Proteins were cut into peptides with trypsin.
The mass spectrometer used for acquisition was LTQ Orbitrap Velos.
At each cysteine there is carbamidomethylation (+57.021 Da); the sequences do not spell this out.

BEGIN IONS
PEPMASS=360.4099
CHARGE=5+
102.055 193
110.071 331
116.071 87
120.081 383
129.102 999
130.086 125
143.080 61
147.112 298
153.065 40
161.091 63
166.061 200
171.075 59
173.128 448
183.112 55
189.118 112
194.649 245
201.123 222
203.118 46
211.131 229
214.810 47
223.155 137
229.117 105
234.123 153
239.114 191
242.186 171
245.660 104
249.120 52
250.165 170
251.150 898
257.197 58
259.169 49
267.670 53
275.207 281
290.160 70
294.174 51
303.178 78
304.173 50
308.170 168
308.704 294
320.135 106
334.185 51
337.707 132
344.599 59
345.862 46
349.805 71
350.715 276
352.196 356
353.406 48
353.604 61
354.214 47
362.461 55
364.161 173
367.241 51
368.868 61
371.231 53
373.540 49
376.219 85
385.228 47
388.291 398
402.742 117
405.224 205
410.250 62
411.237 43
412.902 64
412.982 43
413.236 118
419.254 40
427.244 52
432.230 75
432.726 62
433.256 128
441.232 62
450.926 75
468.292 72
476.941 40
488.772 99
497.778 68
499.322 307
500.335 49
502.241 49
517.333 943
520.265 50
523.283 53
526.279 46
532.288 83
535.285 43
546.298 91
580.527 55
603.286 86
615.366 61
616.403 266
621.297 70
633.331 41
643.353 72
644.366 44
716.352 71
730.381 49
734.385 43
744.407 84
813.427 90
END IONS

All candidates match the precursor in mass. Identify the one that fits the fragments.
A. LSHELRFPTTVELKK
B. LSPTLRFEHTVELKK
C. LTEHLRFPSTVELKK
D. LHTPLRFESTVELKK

Candidate D: LHTPLRFESTVELKK.

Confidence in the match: 0.99
Fragment annotation: 102.055 [imm(E)] | 110.071 [imm(H)] | 120.081 [imm(F)] | 129.102 [y1-H2O] | 130.086 [y1-NH3] | 147.112 [y1] | 173.128 [TV-CO internal] | 183.112 [TV-H2O internal] | 194.649 [y3(2+)] | 201.123 [TV internal] | 223.155 [a2] | 229.117 [VE internal] | 239.114 [HT internal] | 242.186 [LK internal] | 250.165 [y4-H2O(2+)] | 251.150 [b2] | 257.197 [y2-H2O] | 259.169 [y4(2+)] | 275.207 [y2] | 308.704 [y5(2+)] | 334.185 [b3-H2O] | 350.715 [b6-H2O(2+)] | 352.196 [b3] | 371.231 [ELK internal] | 388.291 [y3] | 402.742 [y7(2+)] | 412.902 [y10(3+)] | 433.256 [b7(2+)] | 468.292 [TPLR internal] | 488.772 [b8-H2O(2+)] | 497.778 [b8(2+)] | 499.322 [y4-H2O] | 517.333 [y4] | 532.288 [b9-H2O(2+)] | 546.298 [LRFE internal] | 616.403 [y5] | 643.353 [PLRFE internal] | 730.381 [PLRFES internal]